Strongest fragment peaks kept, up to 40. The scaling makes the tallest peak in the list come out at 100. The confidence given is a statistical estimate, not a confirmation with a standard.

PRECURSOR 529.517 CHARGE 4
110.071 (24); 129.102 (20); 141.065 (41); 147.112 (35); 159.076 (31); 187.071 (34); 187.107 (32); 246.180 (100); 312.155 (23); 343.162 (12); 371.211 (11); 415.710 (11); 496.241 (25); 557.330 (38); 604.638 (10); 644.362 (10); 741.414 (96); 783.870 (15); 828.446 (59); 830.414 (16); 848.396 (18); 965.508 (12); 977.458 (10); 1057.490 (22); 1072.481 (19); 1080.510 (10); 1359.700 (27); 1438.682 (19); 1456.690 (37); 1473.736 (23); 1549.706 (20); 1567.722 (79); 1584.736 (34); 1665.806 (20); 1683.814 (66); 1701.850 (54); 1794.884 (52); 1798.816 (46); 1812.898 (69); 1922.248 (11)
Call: ADVQDLNHGTVHSPSPVDVK, probability 99%
Modified residues: none; Formula: C90H143N27O32; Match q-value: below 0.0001; From protein: L-lactate dehydrogenase 2 (ldh2, P65258); Protein positions: 45-64; Organism: Staphylococcus aureus; Order not shown by the fragments: A1-D2, V3-Q4, D5-L6, H8-V11, P16-D18
Ions assigned: y1 = 147.112; y2 = 246.180; y5 = 557.330; y6 = 644.362; y7 = 741.414; y7++ = 371.211; y8 = 828.446; y9 = 965.508; y13 = 1359.700; y14 = 1473.736; y16 = 1701.850; b2 = 187.071; y1-H2O = 129.102; y17-NH3 = 1812.898; a2 = 159.076; int. PVD = 312.155; int. DVQ = 343.162; int. PSPVD = 496.241; Imm-H = 110.071

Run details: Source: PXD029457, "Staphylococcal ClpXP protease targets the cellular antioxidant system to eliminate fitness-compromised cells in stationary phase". The sample derives from Staphylococcus aureus. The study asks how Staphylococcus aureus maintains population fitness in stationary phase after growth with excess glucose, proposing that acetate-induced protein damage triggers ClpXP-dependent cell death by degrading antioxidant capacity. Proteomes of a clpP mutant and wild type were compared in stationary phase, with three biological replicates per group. 100 µg protein reduced (DTT), alkylated (iodoacetamide), trypsin digested, C18 cleaned; 500 ng on 50 cm PepMap C18 nanoLC, 155 min gradient; Orbitrap Fusion Lumos DDA, HCD, MS1 120k, MS2 30k. Protease used: trypsin. Which instrument? Orbitrap Fusion Lumos.